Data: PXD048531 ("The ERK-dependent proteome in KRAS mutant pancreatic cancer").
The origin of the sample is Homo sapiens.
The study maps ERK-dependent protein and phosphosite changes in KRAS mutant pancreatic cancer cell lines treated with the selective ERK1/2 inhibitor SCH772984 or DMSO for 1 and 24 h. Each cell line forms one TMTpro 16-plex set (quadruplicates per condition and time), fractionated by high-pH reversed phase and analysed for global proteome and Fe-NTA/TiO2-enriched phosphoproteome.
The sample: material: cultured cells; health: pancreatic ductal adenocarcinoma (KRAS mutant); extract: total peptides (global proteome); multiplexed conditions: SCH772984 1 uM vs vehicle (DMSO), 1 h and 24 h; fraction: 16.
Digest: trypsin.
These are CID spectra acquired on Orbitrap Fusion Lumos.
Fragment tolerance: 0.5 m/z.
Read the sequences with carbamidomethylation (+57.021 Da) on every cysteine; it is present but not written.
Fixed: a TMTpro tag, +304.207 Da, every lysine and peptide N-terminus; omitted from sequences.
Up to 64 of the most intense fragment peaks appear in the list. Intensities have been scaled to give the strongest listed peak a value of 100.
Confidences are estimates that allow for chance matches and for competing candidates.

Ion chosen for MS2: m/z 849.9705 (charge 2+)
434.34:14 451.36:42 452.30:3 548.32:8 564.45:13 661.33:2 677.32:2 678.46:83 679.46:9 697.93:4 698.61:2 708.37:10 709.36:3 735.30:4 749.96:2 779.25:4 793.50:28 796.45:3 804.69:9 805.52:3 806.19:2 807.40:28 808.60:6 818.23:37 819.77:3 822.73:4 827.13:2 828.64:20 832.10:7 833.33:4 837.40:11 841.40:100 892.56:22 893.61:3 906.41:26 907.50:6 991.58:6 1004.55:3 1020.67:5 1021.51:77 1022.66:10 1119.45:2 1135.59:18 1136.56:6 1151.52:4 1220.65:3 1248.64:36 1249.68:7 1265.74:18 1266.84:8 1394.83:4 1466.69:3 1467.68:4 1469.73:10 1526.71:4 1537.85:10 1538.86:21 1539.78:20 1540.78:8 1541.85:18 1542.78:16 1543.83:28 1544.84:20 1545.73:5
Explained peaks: prec-H2O++ at 841.40, y3+ at 678.46, b6+ at 1021.51, y1+ at 451.36, b8+ at 1248.64, y4+ at 793.50, b4+ at 807.40, b5+ at 906.41, y5+ at 892.56, b7+ at 1135.59, y8+ at 1265.74, b1+ or y1-NH3+ at 434.34, y2+ at 564.45, b3+ at 708.37, b6+ isotope at 1022.66, y3+ isotope at 679.46, b2+ at 548.32, y8+ isotope at 1266.84, b8+ isotope at 1249.68, b5+ isotope at 907.50, y6+ at 991.58, b7+ isotope at 1136.56, y7+ at 1151.52, b6-NH3+ at 1004.55, a8+ at 1220.65, y5+ isotope at 893.61, y1+ isotope at 452.30, b3+ isotope at 709.36
Top candidate: ENCVVDNIK
Reliability: very strong
Formula: C60[13C]14H125N15[15N]4O23S
Error: -0.2 ppm
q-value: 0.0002
From protein: DNA-directed RNA polymerase I subunit RPA2 (POLR1B, Q9H9Y6)
Taxon: Homo sapiens
Observed mass: 1697.926 Da